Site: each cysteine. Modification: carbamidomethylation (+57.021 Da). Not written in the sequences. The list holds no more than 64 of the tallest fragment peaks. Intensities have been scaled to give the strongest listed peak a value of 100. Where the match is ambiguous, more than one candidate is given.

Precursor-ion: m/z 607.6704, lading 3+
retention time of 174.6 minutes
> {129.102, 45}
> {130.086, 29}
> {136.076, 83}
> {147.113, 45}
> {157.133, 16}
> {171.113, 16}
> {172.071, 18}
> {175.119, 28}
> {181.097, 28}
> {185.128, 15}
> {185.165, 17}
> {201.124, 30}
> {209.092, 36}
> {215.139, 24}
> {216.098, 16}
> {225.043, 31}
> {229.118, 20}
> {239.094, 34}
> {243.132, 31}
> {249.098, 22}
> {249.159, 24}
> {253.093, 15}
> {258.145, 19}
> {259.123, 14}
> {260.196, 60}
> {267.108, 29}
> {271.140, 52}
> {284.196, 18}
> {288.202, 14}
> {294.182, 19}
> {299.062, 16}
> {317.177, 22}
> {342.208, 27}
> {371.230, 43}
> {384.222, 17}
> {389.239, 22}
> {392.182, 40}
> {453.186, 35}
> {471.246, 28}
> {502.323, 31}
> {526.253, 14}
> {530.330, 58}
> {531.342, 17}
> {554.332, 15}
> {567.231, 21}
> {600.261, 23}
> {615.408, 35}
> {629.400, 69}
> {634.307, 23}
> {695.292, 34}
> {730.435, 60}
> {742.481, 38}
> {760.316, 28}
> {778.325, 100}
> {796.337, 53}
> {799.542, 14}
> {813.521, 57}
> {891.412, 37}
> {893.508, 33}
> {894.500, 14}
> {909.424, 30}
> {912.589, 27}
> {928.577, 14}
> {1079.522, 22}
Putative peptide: EHWNQTIVALVGNVLK [secure]
Mods: none
Elemental formula: C83H133N23O23
Precursor error: -2.8 ppm
Cleavages seen: 12 of 15
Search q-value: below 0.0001
Protein's organism: Schistosoma mansoni
Fragment annotation:
> {129.102, 45} = y(1)-H2O
> {130.086, 29} = y(1)-NH3
> {136.076, 83} = ?
> {147.113, 45} = y(1)
> {157.133, 16} = ?
> {171.113, 16} = ?
> {172.071, 18} = ?
> {175.119, 28} = ?
> {181.097, 28} = ?
> {185.128, 15} = ?
> {185.165, 17} = ?
> {201.124, 30} = ?
> {209.092, 36} = ?
> {215.139, 24} = ?
> {216.098, 16} = ?
> {225.043, 31} = ?
> {229.118, 20} = ?
> {239.094, 34} = ?
> {243.132, 31} = ?
> {249.098, 22} = b(2)-H2O
> {249.159, 24} = ?
> {253.093, 15} = ?
> {258.145, 19} = ?
> {259.123, 14} = ?
> {260.196, 60} = y(2)
> {267.108, 29} = b(2)
> {271.140, 52} = int(VGN)
> {284.196, 18} = int(IVA)
> {288.202, 14} = ?
> {294.182, 19} = ?
> {299.062, 16} = ?
> {317.177, 22} = ?
> {342.208, 27} = ?
> {371.230, 43} = ?
> {384.222, 17} = int(LVGN)
> {389.239, 22} = ?
> {392.182, 40} = ?
> {453.186, 35} = b(3)
> {471.246, 28} = ?
> {502.323, 31} = ?
> {526.253, 14} = ?
> {530.330, 58} = y(5)
> {531.342, 17} = ?
> {554.332, 15} = ?
> {567.231, 21} = b(4)
> {600.261, 23} = ?
> {615.408, 35} = ?
> {629.400, 69} = y(6)
> {634.307, 23} = ?
> {695.292, 34} = b(5)
> {730.435, 60} = ?
> {742.481, 38} = y(7)
> {760.316, 28} = ?
> {778.325, 100} = b(6)-H2O
> {796.337, 53} = b(6)
> {799.542, 14} = ?
> {813.521, 57} = y(8)
> {891.412, 37} = b(7)-H2O
> {893.508, 33} = ?
> {894.500, 14} = ?
> {909.424, 30} = b(7)
> {912.589, 27} = y(9)
> {928.577, 14} = ?
> {1079.522, 22} = b(9)

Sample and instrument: The sample was taken from Schistosoma mansoni. Cleaved with trypsin.